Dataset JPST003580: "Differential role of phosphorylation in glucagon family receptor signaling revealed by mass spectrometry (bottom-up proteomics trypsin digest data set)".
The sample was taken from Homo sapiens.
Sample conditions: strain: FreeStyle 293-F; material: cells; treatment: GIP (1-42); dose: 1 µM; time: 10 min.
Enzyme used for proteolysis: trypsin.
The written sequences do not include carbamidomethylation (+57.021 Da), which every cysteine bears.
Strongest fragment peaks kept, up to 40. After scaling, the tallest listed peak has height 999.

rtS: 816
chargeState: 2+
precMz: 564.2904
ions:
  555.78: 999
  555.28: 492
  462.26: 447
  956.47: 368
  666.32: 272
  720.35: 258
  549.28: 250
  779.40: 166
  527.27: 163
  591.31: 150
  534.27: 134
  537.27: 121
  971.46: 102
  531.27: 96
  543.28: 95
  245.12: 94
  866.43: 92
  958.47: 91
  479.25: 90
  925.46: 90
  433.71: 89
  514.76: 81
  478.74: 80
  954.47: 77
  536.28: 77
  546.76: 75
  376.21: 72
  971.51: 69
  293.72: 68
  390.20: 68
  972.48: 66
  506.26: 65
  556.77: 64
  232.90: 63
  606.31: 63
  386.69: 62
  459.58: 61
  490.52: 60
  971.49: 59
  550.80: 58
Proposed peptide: GPPREELSSR 99%
Chemical formula: C46H78N16O17; Error: -6.1 ppm; Share of listed intensity explained: 65%; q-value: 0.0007
Peak labels: 555.78 (prec-NH3++) | 555.28 (prec-H2O++) | 462.26 (y4) | 956.47 (y8-NH3) | 666.32 (b6) | 720.35 (y6) | 779.40 (b7) | 527.27 (y9-NH3++) | 591.31 (y5) | 537.27 (b5) | 245.12 (y2-NH3) | 866.43 (b8) | 479.25 (y8-NH3++ iso1) | 478.74 (y8-NH3++) | 390.20 (b7++)